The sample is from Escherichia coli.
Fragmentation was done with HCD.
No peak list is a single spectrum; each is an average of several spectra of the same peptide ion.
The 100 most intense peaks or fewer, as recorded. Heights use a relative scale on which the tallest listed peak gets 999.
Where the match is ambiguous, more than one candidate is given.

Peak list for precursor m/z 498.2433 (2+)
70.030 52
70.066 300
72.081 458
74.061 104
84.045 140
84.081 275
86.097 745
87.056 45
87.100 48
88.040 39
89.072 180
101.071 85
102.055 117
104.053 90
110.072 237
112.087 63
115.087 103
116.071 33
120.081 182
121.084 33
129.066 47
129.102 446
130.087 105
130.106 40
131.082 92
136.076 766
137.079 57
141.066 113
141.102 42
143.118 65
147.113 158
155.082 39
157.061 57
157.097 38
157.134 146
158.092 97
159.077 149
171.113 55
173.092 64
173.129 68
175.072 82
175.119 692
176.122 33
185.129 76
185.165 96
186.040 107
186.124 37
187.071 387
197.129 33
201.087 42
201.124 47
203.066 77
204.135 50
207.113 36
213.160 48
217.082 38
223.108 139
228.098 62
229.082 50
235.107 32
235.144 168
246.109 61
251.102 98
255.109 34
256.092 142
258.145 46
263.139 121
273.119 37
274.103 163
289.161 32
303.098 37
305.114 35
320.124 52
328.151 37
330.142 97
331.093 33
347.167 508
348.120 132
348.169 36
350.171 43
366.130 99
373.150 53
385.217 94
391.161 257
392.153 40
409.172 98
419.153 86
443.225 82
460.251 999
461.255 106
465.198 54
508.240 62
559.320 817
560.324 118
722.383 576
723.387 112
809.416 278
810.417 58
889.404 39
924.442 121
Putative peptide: AN[+0.9840]SYVIGDR - secure, 99%
Taxon: Escherichia coli
Residues the ladder does not order: G7-D8
Annotated peaks:
460.251  y4+
559.320  y5+
136.076  immonium Y
86.097  immonium L/I
175.119  y1+
722.383  y6+
347.167  y3+
72.081  immonium V
187.071  b2+
809.416  y7+
235.144  int(YV-CO)
274.103  b3+
159.077  a2+
256.092  b3-H2O+
223.108  int(SY-CO)
348.120  int(N[+0.9840]SY-H2O)
924.442  y8+
263.139  int(YV)
560.324  y5+ isotope
723.387  y6+ isotope
461.255  y4+ isotope
366.130  int(N[+0.9840]SY)
251.102  int(SY)
158.092  y1-NH3+
330.142  y3-NH3+
185.165  int(VI-CO)
419.153  b4-H2O+
443.225  y4-NH3+
175.072  int(N[+0.9840]S-CO)
203.066  int(N[+0.9840]S)
143.118  int(IG-CO)
112.087  immonium R-NH3
246.109  a3+
810.417  y7+ isotope
137.079  immonium Y isotope
171.113  int(IG)
465.198  int(N[+0.9840]SYV)
213.160  int(VI)
87.100  immonium L/I isotope
350.171  int(SYV)
88.040  immonium D
273.119  y2-NH3+
348.169  y3+ isotope
176.122  y1+ isotope